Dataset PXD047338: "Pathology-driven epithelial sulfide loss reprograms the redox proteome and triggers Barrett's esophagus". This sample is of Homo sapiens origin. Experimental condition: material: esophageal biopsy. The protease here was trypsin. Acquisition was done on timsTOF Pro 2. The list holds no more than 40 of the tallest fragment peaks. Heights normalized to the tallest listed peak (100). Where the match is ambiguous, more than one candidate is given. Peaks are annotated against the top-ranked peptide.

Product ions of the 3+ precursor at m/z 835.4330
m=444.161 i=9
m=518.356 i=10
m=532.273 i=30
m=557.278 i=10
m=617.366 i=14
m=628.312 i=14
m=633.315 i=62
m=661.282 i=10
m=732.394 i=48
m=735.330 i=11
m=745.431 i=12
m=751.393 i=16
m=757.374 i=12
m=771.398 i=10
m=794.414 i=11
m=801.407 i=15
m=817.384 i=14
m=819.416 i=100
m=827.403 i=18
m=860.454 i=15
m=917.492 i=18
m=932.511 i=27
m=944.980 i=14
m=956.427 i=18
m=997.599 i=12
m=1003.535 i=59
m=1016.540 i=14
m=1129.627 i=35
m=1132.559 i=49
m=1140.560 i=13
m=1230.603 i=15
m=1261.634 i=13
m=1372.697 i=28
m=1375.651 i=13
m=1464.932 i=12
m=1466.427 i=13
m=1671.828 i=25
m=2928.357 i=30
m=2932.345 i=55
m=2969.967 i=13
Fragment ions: 532.27: y4+ | 617.37: b6+ | 633.32: y5+ | 732.39: y6+ | 745.43: b7+ | 794.41: y14++ | 801.41: y7-H2O+ | 819.42: y7+ | 860.45: b8+ | 932.51: y8+ | 1003.54: y9+ | 1016.54: b10+ | 1129.63: b11+ | 1261.63: y11+ | 1372.70: b13+ | 1375.65: y12+
Candidate peptides:
  FLTALAQDGVINEEALSVTELDR	near certain, 99%
Error: -1.4 ppm
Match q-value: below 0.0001
Species: Homo sapiens
Precursor neutral mass: 2503.277 Da